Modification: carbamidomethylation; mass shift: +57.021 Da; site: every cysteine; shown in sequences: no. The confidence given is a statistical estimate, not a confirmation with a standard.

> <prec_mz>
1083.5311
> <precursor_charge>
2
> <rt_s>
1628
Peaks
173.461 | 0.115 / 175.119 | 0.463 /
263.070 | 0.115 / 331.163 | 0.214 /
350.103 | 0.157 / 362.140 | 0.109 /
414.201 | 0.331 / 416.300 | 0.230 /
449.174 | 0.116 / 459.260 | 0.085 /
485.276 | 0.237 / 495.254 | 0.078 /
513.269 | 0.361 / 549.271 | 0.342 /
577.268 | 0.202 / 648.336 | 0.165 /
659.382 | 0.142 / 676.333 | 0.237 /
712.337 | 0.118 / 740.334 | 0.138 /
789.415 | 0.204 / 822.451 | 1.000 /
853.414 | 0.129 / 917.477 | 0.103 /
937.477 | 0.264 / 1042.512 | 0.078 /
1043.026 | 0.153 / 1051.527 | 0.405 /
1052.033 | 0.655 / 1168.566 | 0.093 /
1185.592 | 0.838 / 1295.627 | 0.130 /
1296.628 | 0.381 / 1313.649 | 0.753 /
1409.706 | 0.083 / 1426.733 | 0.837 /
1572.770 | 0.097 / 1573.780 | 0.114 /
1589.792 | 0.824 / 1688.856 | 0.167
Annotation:
y1 175.119
y3 416.300
y5 659.382
y6 822.451
y7 937.477
y9 1185.592
y10 1313.649
y11 1426.733
y12 1589.792
y13 1688.856
b3 331.163
b5 577.268
b6 740.334
b7 853.414
y9-NH3 1168.566
y10-H2O 1295.627
y10-NH3 1296.628
y11-NH3 1409.706
y12-NH3 1572.770
b4-CH4SO 414.201
b5-CH4SO 513.269
b6-CH4SO 676.333
b7-CH4SO 789.415
b8-CH4SO 917.477
a5 549.271
a6 712.337
parent-CH4SO^2 1051.527
internal DM(+15.99) 263.070
internal SDM(+15.99) 350.103
internal DM(+15.99)V 362.140
internal SDM(+15.99)V 449.174
internal NELK 485.276
parent-CH4SO^2 iso1 1052.033
y12-NH3 iso1 1573.780
Best candidate: KSDM(+15.99)VYLQTFDYNELKR
Confidence: confident, 99%
Lower-ranked matches: none
Modifications: oxidation on M4
Chemical formula: C96H148N24O31S
Calculated monoisotopic mass: 2165.0463 Da
Precursor error: +0.6 ppm
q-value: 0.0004
Source protein: glycerophosphodiester phosphodiesterase (glpQ, D5REY0)
Protein's organism: Fusobacterium nucleatum
Residues the ladder does not order: K1-D3, T9-F10, N13-E14, L15-K16

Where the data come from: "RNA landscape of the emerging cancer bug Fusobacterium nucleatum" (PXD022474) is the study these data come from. Taxonomy: Fusobacterium nucleatum subsp. nucleatum ATCC 23726. The study maps the RNA landscape of Fusobacterium nucleatum and tests the regulatory sRNA FoxI by proteomics. Total protein or outer membrane fractions were analysed from bacteria carrying an empty vector, a FoxI overexpression plasmid, or a plasmid expressing the mutant FoxI-3C, with a gel region of interest analysed. Conditions of this sample: strain: ATCC 23726. enzyme=trypsin. The measurements used Orbitrap Fusion as the mass spectrometer and HCD for fragmentation.